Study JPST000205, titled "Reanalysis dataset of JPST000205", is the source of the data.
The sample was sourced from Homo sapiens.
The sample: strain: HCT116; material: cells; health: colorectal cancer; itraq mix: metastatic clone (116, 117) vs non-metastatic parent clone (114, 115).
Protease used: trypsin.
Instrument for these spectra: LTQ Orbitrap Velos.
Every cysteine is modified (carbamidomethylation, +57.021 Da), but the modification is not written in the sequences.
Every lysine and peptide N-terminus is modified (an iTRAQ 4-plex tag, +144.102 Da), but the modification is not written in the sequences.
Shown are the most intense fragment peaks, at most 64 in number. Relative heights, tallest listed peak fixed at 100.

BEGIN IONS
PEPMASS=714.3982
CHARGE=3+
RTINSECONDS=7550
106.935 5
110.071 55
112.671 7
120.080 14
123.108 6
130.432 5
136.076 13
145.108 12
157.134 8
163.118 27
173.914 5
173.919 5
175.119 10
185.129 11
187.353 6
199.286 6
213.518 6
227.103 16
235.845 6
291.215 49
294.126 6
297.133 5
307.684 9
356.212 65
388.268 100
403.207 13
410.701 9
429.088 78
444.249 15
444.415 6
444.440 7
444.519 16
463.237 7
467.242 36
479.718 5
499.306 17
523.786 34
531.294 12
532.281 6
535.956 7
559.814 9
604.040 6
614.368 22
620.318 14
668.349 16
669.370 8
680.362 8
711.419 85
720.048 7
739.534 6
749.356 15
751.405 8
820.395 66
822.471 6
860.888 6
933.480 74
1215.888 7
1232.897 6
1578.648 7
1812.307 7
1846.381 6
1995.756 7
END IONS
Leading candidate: NVFDEAILAALEPPEPK
Match confidence: 99%
Other candidates: none
Formula: C93[13C]6H157N21[15N]2O29
Theoretical neutral mass: 2140.1660 Da
Bonds covered: 8 of 16
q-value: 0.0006
Organism: Homo sapiens
Precursor neutral mass: 2140.173 Da
Annotation: y2 (388.268) | y5 (711.419) | b7 (933.480) | b6 (820.395) | y5 2+ (356.212) | y1 (291.215) | y4 (614.368) | y3-H2O (499.306) | internal EP (227.103) | b5 (749.356) | b4 (620.318) | imm. F (120.080) | cleaved tag (145.108) | internal AI (185.129) | y4 2+ (307.684) | internal AI-CO (157.134)